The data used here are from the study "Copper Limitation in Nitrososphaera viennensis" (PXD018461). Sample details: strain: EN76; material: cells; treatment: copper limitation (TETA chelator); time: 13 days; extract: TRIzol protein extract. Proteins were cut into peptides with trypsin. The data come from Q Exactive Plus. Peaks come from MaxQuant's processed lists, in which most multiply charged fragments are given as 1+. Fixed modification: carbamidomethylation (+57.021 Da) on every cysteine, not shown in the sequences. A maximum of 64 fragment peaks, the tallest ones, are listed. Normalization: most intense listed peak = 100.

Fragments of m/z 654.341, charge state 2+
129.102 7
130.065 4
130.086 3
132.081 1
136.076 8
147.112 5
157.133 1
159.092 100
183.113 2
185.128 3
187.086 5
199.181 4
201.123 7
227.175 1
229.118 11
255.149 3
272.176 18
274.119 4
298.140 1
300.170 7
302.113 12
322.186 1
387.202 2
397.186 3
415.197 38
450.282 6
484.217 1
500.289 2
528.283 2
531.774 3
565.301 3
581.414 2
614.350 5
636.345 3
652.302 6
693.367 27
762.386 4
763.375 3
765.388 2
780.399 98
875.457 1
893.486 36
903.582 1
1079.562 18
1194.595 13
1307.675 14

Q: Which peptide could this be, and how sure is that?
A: {"IDWLSGADRFK": 0.99}

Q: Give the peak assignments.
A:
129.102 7 y1-H2O
130.065 4 ?
130.086 3 y1-NH3
132.081 1 ?
136.076 8 ?
147.112 5 y1
157.133 1 ?
159.092 100 immonium W
183.113 2 ?
185.128 3 ?
187.086 5 ?
199.181 4 ?
201.123 7 a2
227.175 1 ?
229.118 11 b2
255.149 3 ?
272.176 18 int WL-CO
274.119 4 int DW-CO
298.140 1 ?
300.170 7 int WL
302.113 12 int DW
322.186 1 ?
387.202 2 a3
397.186 3 b3-H2O
415.197 38 b3
450.282 6 y3
484.217 1 ?
500.289 2 a4
528.283 2 b4
531.774 3 y9-NH3(2+)
565.301 3 ?
581.414 2 ?
614.350 5 ?
636.345 3 y5
652.302 6 ?
693.367 27 y6
762.386 4 y7-H2O
763.375 3 y7-NH3
765.388 2 ?
780.399 98 y7
875.457 1 ?
893.486 36 y8
903.582 1 ?
1079.562 18 y9
1194.595 13 y10
1307.675 14 precursor

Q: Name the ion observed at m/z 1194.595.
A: What appears at m/z 1194.595 is y10, namely the last 10 residues (DWLSGADRFK), charge 1+.

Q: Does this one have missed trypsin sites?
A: 1 missed: after R9.

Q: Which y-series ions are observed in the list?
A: y1, y3, y5, y6, y7, y8, y9 and y10.

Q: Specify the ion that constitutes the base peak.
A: The identity of the m/z 159.092 peak is immonium W: the immonium ion of tryptophan.